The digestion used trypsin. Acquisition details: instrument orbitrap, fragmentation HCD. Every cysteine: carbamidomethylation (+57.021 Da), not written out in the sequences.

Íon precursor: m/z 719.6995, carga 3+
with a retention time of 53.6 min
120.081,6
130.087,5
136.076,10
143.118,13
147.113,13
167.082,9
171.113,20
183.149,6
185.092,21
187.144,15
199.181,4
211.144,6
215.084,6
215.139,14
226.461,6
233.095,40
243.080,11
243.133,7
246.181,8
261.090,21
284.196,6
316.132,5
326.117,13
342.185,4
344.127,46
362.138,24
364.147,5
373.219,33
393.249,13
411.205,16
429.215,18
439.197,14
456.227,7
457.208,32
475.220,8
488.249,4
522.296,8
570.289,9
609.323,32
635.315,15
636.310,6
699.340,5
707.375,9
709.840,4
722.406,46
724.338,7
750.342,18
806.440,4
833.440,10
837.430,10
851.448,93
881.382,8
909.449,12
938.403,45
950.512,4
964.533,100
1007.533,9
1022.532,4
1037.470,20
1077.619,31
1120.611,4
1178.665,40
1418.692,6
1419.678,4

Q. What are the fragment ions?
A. 373.22 -> y3 | 488.25 -> y4 | 635.32 -> y5 | 750.34 -> y6 | 881.38 -> y7 | 938.40 -> y8 | 1037.47 -> y9 | 709.84 -> y14++ | 171.11 -> b2 | 284.20 -> b3 | 950.51 -> b10 | 1007.53 -> b11 | 1120.61 -> b12 | 143.12 -> a2 | 342.19 -> internal PIM | 456.23 -> internal PIMN | 120.08 -> F immonium

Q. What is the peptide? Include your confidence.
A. AVLPIMNPGGGIVGMDFDPTR - 0.99
Likely co-fragmented peptide: EMTLLELSEFVK (2+), giving 147.11 -> y1 | 246.18 -> y2 | 261.09 -> b2 | 362.14 -> b3 | 393.25 -> y3 | 475.22 -> b4 | 522.30 -> y4 | 609.32 -> y5 | 722.41 -> y6 | 851.45 -> y7 | 964.53 -> y8 | 1077.62 -> y9 | 1178.67 -> y10